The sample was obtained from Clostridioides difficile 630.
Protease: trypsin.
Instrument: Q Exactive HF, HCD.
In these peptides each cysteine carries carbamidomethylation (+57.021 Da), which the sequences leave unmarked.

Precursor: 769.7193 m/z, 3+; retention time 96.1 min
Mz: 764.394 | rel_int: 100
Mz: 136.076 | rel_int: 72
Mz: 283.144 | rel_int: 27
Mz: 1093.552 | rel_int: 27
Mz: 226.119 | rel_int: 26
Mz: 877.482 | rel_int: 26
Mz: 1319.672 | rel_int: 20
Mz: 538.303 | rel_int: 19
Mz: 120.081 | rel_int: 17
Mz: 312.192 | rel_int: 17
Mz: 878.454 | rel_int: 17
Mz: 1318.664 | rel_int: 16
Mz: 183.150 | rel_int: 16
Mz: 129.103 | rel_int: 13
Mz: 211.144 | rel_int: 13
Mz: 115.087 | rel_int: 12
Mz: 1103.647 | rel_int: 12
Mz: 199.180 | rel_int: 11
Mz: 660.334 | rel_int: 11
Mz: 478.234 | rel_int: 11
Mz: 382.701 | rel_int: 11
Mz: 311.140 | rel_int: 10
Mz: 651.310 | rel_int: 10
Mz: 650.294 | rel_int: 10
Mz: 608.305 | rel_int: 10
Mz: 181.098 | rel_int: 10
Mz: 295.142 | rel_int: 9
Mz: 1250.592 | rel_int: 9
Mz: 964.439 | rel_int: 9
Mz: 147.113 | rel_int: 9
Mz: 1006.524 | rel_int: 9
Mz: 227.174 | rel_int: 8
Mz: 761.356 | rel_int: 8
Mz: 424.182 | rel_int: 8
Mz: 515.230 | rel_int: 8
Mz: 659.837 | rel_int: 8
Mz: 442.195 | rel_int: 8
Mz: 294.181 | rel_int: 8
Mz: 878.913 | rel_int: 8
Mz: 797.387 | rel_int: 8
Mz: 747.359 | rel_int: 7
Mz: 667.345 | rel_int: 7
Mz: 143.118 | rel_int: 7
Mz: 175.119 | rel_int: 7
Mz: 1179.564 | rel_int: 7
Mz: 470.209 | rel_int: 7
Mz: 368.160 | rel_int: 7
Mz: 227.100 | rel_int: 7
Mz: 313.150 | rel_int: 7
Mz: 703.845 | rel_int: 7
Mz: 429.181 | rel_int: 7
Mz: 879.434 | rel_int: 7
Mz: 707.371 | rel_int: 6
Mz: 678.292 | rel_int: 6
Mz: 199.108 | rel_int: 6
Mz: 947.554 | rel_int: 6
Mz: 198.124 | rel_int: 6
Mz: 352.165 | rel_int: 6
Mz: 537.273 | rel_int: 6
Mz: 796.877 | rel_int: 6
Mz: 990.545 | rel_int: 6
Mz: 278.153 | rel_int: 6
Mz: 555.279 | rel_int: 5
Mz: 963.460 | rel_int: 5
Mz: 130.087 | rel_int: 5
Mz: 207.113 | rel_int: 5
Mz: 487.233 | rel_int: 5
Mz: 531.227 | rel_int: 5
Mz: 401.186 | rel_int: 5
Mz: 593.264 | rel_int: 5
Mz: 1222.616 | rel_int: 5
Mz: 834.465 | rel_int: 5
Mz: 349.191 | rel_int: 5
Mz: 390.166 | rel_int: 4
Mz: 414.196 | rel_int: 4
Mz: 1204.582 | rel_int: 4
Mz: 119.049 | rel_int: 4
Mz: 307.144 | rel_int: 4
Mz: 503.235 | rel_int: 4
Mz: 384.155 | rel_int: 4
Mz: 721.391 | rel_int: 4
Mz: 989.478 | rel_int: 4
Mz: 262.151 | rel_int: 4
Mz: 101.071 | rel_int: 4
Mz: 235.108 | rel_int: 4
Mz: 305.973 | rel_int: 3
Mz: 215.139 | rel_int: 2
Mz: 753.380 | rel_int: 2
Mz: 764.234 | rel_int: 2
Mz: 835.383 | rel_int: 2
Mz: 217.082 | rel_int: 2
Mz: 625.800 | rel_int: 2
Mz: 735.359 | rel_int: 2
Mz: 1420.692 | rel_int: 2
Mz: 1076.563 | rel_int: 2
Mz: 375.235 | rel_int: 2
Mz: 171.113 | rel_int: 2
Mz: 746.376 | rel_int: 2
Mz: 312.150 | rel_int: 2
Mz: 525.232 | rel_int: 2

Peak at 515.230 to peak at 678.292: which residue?
The match is tyrosine (Y): gap 163.062, residue mass 163.063.

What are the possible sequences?
YFFGYPITPQSELPEYLSR
Confidence in the match: 99%
Close rivals: n/a

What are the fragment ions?
y1 at 175.119, y2 at 262.151, y3 at 375.235, y4 at 538.303, y5 at 667.345, y6 at 764.394, y6 2+ at 382.701, y7 at 877.482, y8 at 1006.524, y9 at 1093.552, y11 at 1318.664, y11 2+ at 659.837, b2 at 311.140, b4 at 515.230, b5 at 678.292, b8 at 989.478, y10-NH3 at 1204.582, a2 at 283.144, a4 at 487.233, a5 at 650.294, int TP-CO at 171.113, int TP-H2O at 181.098, int PI-CO at 183.150, int PQ-CO at 198.124, int TP at 199.108, int PI at 211.144, int IT at 215.139, int SE at 217.082, int PQ at 226.119, int PIT-H2O at 294.181, int PQS-H2O at 295.142, int PIT at 312.192, int PQS at 313.150, int FFG at 352.165, int FGY at 368.160, int PEY at 390.166, int TPQS at 414.196, int PQSE at 442.195, int PQSEL at 555.279, immonium Q at 101.071, immonium F at 120.081, immonium Y at 136.076, y11 2+ isotope at 660.334, y11 isotope at 1319.672

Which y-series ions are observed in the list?
y1, y2, y3, y4, y5, y6, y7, y8, y9 and y11.

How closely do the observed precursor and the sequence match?
We calculate m/z 769.7159, so the error is +4.4 ppm.